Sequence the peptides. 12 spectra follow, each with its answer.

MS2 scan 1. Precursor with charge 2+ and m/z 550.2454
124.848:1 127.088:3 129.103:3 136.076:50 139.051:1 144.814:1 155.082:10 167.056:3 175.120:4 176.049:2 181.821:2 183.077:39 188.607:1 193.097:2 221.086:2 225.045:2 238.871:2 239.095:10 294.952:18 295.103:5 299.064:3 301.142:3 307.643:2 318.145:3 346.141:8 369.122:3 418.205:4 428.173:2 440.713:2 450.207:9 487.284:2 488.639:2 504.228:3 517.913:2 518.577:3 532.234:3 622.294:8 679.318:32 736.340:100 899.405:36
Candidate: [Acetyl]-TGYGGGFNER (0.99)
Fragment matches: imm. Y (136.076); y1 (175.120); b2-H2O (183.077); b3-H2O (346.141); y3 (418.205); y8^2+ (450.207); y5 (622.294); y6 (679.318); y7 (736.340); y8 (899.405)

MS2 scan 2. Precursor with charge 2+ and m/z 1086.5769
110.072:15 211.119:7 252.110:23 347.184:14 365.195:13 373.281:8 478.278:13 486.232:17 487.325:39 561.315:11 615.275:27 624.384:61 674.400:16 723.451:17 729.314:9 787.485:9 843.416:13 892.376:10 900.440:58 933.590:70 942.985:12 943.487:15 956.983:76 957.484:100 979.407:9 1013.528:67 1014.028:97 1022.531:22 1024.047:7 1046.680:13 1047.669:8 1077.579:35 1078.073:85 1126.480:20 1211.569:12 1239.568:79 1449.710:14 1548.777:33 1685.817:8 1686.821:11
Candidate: AREEENYSFLPLVHNIIK (0.99)
Fragment matches: imm. H (110.072); b2-NH3 (211.119); internal HN (252.110); internal HNI (365.195); y3 (373.281); internal HNII (478.278); b4 (486.232); y4 (487.325); internal PLVHN (561.315); b5 (615.275); y5 (624.384); internal PLVHNI (674.400); y6 (723.451); b6 (729.314); b14^2+ (843.416); b7 (892.376); b15^2+ (900.440); y8 (933.590); b16^2+ (956.983); b16^2+ 13C (957.484); b8 (979.407); b17^2+ (1013.528); b17^2+ 13C (1014.028); y9 (1046.680); p-H2O^2+ (1077.579); p-NH3^2+ (1078.073); b9 (1126.480); a10 (1211.569); b10 (1239.568); b12 (1449.710); b13 (1548.777); b14 (1685.817); b14 13C (1686.821)

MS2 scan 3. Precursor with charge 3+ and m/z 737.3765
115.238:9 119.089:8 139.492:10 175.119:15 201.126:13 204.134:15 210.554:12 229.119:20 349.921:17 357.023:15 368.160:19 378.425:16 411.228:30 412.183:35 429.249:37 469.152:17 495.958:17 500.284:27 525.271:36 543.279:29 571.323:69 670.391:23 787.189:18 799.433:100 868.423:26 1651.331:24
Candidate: VENSIPAAGETQNVEVAAGPAGK at M+1 (0.90)
Fragment matches: a2 (201.126); y2 (204.134); b2 (229.119); b4-H2O (412.183); y5 (429.249); y6 (500.284); b5-H2O (525.271); b5 (543.279); y7 (571.323); y8 (670.391); y9 (799.433)

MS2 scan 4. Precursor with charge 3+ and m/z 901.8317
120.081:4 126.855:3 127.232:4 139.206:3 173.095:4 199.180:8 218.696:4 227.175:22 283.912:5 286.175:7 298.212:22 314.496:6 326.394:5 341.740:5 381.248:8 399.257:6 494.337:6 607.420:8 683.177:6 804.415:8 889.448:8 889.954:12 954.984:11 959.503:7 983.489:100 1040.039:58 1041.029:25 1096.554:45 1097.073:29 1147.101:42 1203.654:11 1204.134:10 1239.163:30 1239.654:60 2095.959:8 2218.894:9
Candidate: LIALTLLGMGLALFRNHQSSYQTR (0.90)
Fragment matches: imm. F (120.081); a2 (199.180); b2 (227.175); internal ALT (286.175); b3 (298.212); b5-H2O (494.337); b6-H2O (607.420); y13^2+ (804.415); y15^2+ (889.448); y15^2+ 13C (889.954); y16^2+ (954.984); y17^2+ (983.489); y18^2+ (1040.039); y19^2+ (1096.554); y20^2+ (1147.101); y21^2+ (1203.654); y22^2+ (1239.163); y22^2+ 13C (1239.654)

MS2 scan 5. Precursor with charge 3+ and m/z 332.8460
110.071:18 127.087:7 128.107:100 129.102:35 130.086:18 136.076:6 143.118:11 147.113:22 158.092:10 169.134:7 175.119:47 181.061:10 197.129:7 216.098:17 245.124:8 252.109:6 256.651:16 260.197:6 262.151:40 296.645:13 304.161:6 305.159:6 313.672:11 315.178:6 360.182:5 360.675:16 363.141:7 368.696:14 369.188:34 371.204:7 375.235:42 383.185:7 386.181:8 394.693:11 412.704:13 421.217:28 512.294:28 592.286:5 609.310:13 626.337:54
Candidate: [Acetyl]-LSQNHISR (0.99)
Fragment matches: imm. H (110.071); a1 (128.107); y1-NH3 (158.092); y1 (175.119); internal SQ (216.098); y2-NH3 (245.124); internal NH (252.109); y4^2+ (256.651); y2 (262.151); y5-NH3^2+ (305.159); y5^2+ (313.672); y6-H2O^2+ (368.696); y6-NH3^2+ (369.188); y3 (375.235); y7-NH3^2+ (412.704); y7^2+ (421.217); y4 (512.294); y5-NH3 (609.310); y5 (626.337)

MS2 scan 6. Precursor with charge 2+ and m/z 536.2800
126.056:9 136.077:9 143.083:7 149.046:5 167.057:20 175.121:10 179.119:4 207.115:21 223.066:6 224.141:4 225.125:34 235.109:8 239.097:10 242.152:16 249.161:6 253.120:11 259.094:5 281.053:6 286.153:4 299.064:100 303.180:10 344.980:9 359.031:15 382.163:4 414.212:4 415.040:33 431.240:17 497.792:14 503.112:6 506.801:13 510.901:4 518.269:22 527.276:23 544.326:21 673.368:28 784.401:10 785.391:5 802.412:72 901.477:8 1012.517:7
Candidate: [Acetyl]-QVEELQQR (0.99)
Fragment matches: a1 (143.083); y1 (175.121); a2 (242.152); b2-NH3 (253.120); internal EE (259.094); y2-NH3 (286.153); y2 (303.180); b3-NH3 (382.163); y3-NH3 (414.212); y3 (431.240); p-H2O^2+ (527.276); y4 (544.326); y5 (673.368); y6-H2O (784.401); y6-NH3 (785.391); y6 (802.412); y7 (901.477)

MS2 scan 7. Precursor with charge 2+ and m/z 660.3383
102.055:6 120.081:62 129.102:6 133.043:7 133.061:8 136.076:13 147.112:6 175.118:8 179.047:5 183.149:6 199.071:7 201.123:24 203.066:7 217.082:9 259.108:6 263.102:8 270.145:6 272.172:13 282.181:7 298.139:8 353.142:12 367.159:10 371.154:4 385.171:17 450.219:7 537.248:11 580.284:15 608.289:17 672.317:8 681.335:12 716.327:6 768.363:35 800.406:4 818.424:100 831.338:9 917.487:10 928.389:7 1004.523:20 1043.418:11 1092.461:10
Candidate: N[Deamidated]SISVPIASTSDK (0.99)
Fragment matches: y1-H2O (129.102); y1 (147.112); b2 (203.066); internal PIA (282.181); b3-H2O (298.139); b4-H2O (385.171); y4 (450.219); y5 (537.248); y6 (608.289); y8-H2O (800.406); y8 (818.424); y9 (917.487); y10 (1004.523)

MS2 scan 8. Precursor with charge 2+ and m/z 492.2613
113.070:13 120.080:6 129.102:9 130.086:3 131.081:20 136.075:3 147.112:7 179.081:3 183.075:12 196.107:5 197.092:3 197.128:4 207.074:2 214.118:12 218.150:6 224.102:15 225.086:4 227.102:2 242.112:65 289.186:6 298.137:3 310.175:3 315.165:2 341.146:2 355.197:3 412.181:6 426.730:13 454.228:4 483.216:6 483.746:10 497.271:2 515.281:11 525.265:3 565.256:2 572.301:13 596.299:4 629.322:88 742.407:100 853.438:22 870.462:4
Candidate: [Acetyl]-AQLGGPEAAK (0.99)
Fragment matches: y1-H2O (129.102); y1-NH3 (130.086); y1 (147.112); a2 (214.118); y2 (218.150); b2-H2O (224.102); b2-NH3 (225.086); internal PE (227.102); b2 (242.112); y3 (289.186); internal PEA (298.137); y7^2+ (315.165); internal GGPE (341.146); b3 (355.197); y9-H2O^2+ (426.730); p-NH3^2+ (483.746); y5-H2O (497.271); y5 (515.281); y6 (572.301); y7 (629.322); y8 (742.407); y9-NH3 (853.438); y9 (870.462)

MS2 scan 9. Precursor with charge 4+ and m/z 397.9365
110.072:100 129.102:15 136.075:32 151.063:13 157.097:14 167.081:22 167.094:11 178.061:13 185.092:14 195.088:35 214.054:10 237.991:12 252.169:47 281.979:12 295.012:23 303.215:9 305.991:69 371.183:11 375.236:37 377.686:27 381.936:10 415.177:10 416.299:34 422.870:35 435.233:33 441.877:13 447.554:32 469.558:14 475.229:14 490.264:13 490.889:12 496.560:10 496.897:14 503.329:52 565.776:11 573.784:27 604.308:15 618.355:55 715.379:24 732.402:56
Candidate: TM[Oxidation]GHYNHNDSLRK (0.99)
Fragment matches: imm. H (110.072); y1-H2O (129.102); imm. Y (136.075); internal GH-CO (167.094); b2-CH4SO (185.092); internal GH (195.088); y4^2+ (252.169); y2 (303.215); p-CH4SO^4+ (381.936); y3 (416.299); y7^2+ (435.233); y11^3+ (447.554); y12^3+ (496.560); y12^3+ 13C (496.897); y4 (503.329); y9^2+ (573.784); y5 (618.355); y6-NH3 (715.379); y6 (732.402)

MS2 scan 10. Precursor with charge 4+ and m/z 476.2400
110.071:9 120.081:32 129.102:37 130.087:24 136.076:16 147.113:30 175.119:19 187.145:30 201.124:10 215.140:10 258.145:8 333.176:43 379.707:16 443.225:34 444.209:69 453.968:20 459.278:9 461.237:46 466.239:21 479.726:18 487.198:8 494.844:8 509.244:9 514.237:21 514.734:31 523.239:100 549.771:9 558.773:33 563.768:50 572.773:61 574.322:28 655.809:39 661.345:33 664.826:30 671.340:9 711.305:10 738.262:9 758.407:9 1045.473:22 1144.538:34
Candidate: DSFHSLRDSVPSLQGEK (0.99)
Fragment matches: imm. H (110.071); imm. F (120.081); y1-H2O (129.102); y1-NH3 (130.087); y1 (147.113); internal SL (201.124); y2-H2O (258.145); y3 (333.176); y7^2+ (379.707); y4-H2O (443.225); y4-NH3 (444.209); y4 (461.237); b8^2+ (479.726); b4 (487.198); b9-H2O^2+ (514.237); b9^2+ (523.239); b10-H2O^2+ (563.768); b10^2+ (572.773); y5 (574.322); b12-H2O^2+ (655.809); y7 (758.407); b9 (1045.473); b10 (1144.538)

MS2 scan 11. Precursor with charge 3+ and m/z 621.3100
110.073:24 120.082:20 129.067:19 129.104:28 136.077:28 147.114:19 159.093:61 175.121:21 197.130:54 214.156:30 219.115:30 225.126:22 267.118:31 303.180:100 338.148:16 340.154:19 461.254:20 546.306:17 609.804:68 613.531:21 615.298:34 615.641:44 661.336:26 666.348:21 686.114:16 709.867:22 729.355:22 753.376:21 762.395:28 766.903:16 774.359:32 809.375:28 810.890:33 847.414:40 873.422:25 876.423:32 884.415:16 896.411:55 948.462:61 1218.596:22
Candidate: QIN[Deamidated]SSISGNLWDKDQR (0.95)
Fragment matches: imm. W (159.093); y1 (175.121); a2 (214.156); b2-NH3 (225.126); y2 (303.180); b3-NH3 (340.154); y4 (546.306); y10^2+ (609.804); p-NH3^3+ (615.641); y5 (661.336); y11^2+ (666.348); y12^2+ (709.867); y13^2+ (753.376); y14^2+ (810.890); y6 (847.414); b9-H2O (884.415); y10 (1218.596)

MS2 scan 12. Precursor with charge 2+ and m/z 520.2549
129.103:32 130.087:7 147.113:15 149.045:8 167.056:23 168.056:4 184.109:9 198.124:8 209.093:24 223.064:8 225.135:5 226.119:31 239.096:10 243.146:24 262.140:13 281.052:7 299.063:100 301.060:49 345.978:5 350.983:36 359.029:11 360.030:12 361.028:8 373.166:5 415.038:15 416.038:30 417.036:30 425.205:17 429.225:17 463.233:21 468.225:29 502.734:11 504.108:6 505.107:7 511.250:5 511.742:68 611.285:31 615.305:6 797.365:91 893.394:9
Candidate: NKWWYDK (0.99)
Fragment matches: y1-H2O (129.103); y1-NH3 (130.087); y1 (147.113); b2-H2O (225.135); b2-NH3 (226.119); b2 (243.146); y2 (262.140); internal WW (373.166); y3 (425.205); b3 (429.225); y6^2+ (463.233); p-H2O^2+ (511.250); p-NH3^2+ (511.742); y4 (611.285); b4 (615.305); y5 (797.365); b6 (893.394)

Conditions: Source species: Homo sapiens. The protein sample was treated with trypsin for digestion. Ion dissociation was performed by HCD.